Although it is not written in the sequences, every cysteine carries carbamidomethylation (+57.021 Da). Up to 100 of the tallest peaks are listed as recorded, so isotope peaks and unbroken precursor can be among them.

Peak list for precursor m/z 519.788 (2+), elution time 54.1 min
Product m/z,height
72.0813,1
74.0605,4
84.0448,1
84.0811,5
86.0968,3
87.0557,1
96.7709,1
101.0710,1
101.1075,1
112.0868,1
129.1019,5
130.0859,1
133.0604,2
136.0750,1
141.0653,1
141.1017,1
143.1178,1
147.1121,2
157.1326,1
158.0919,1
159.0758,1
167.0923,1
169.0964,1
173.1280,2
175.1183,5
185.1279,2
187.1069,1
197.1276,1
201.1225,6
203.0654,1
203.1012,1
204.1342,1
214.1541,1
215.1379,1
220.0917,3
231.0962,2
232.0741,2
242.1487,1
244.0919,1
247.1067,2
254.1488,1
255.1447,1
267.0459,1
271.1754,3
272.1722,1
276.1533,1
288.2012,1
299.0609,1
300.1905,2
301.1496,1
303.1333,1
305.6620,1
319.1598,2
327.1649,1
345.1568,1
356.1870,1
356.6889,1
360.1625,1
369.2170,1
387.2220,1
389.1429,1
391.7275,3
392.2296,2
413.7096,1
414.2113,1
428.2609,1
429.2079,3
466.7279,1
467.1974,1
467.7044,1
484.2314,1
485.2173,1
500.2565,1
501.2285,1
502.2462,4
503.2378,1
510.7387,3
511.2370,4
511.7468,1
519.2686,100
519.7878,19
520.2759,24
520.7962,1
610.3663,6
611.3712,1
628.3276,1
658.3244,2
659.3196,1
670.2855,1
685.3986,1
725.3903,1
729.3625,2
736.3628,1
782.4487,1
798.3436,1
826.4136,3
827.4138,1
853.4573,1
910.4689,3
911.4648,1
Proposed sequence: KGQDPIQPR
P(correct): 0.99
Modifications: none
Theoretical neutral mass: 1037.5618 Da
Share of listed intensity explained: 19%
Bonds covered: 6 of 8
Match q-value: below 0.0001
Precursor neutral mass: 1037.561 Da
Stretches of unproven order: P5-Q7
Peaks accounted for:
175.12  y1
272.17  y2
610.37  y5
725.39  y6
853.46  y7
910.47  y8
429.21  b4
158.09  y1-NH3
255.14  y2-NH3
169.10  b2-NH3
101.11  a1
519.79  precursor++
84.04  Q-NH3 immonium
84.08  K-NH3 immonium
86.10  L/I immonium
101.07  Q immonium
112.09  R-NH3 immonium
611.37  y5 13C
911.46  y8 13C

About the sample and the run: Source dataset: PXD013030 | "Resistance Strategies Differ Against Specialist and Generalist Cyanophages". Experimental condition: organism: Synechococcus; treatment: cyanophage infection. The enzyme used for digestion was trypsin. Data were collected with HCD fragmentation on Q Exactive.